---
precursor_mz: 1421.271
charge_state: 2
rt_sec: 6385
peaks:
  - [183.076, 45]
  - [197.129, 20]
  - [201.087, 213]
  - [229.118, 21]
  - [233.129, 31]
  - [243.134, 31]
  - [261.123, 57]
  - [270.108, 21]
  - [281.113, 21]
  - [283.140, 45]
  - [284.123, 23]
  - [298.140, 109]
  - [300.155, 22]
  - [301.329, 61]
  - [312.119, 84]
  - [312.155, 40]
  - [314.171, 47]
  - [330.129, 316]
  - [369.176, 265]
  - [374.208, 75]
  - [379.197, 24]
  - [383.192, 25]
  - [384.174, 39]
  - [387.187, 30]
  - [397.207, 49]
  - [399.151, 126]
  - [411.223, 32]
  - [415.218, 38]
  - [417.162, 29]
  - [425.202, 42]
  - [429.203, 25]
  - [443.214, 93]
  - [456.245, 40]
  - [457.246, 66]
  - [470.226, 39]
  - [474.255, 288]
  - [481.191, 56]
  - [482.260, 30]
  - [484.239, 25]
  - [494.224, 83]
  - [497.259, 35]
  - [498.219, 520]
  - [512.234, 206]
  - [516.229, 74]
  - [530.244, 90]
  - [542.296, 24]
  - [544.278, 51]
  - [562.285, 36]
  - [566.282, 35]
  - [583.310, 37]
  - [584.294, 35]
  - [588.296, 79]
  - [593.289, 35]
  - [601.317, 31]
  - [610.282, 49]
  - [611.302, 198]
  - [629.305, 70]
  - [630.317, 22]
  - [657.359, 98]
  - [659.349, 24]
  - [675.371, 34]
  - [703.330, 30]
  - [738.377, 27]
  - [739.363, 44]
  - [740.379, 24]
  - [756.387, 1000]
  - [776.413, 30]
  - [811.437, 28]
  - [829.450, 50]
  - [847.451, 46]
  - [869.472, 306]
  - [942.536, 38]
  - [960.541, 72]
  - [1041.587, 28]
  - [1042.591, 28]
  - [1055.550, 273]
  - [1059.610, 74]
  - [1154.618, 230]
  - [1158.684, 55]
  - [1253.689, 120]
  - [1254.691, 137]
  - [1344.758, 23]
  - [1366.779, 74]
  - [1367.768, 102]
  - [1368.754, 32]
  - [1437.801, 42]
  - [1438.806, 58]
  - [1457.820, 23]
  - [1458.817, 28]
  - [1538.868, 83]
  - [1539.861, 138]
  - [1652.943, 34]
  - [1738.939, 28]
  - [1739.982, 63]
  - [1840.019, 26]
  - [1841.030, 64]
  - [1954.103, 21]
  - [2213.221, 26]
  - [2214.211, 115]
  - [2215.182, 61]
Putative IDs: {"EAEISVPYLTSITALVVWLPANPTEK": "99%"}
Theoretical neutral mass: 2840.5212 Da
Share of listed intensity explained: 58%
Backbone bonds with an ion: 16 of 25
Source protein: Microtubule-associated protein 1A (Map1a, Q9QYR6)
Taxon: Mus musculus
Residues whose order the peaks leave open: E1-A2, P7-L9, T10-I12, P20-A21, P23-K26
What each peak is: 183.076: b2-18; 197.129: int. VP; 201.087: b2; 233.129: int. PY-28; 243.134: int. EI; 261.123: int. PY; 283.140: int. PAN; 312.119: b3-18; 314.171: int. AEI; 330.129: b3; 374.208: int. PYL; 415.218: a4; 425.202: b4-18; 443.214: b4; 456.245: y4-18; 474.255: y4; 512.234: b5-18; 530.244: b5; 562.285: int. PYLTS; 588.296: y5; 610.282: int. PANPTE; 611.302: b6-18; 675.371: int. PYLTSI; 738.377: y7-18; 739.363: y7-17; 756.387: y7; 869.472: y8; 1055.550: y9; 1154.618: y10; 1253.689: y11; 1254.691: y11 13C; 1366.779: y12; 1437.801: y13; 1438.806: y13 13C; 1538.868: y14; 1539.861: y14 13C; 1840.019: y17; 2213.221: y20

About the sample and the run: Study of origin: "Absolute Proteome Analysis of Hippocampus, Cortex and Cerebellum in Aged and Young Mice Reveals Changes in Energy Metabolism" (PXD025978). Taxonomy: Mus musculus. Sample conditions: strain: C57BL/10J; extract: SDS lysate, MED FASP LysC and trypsin digest. Digestion was done with trypsin. Instrument: Q Exactive HF, HCD.